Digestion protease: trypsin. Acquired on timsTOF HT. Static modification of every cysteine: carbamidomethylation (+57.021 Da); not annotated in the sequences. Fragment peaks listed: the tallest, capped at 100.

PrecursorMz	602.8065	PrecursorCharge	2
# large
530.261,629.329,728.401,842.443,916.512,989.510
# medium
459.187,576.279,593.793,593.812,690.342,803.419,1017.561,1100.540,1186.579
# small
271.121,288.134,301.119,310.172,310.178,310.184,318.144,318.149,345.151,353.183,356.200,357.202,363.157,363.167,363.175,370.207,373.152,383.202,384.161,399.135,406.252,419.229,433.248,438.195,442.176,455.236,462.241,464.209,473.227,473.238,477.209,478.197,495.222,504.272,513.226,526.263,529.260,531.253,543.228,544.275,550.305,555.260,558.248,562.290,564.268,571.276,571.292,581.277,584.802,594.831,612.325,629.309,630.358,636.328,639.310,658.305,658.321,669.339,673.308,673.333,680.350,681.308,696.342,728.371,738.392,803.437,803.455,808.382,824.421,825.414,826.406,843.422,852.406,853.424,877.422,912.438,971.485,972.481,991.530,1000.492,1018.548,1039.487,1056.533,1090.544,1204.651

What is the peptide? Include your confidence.
NTFNVVGYYK
How sure: 0.99

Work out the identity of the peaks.
- y2, 310.18
- b3-H2O, 345.15
- b3, 363.17
- internal-NVVG, 370.21
- internal-VVGY, 419.23
- y3, 473.24
- b4, 477.21
- y4, 530.26
- b5, 576.28
- prec-H2O 2+, 593.79
- y5, 629.33
- b6-NH3, 658.32
- y6, 728.40
- y7-NH3, 825.41
- y7, 842.44
- b8-H2O, 877.42
- y8-NH3, 972.48
- y8, 989.51

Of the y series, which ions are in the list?
y2, y3, y4, y5, y6, y7 and y8.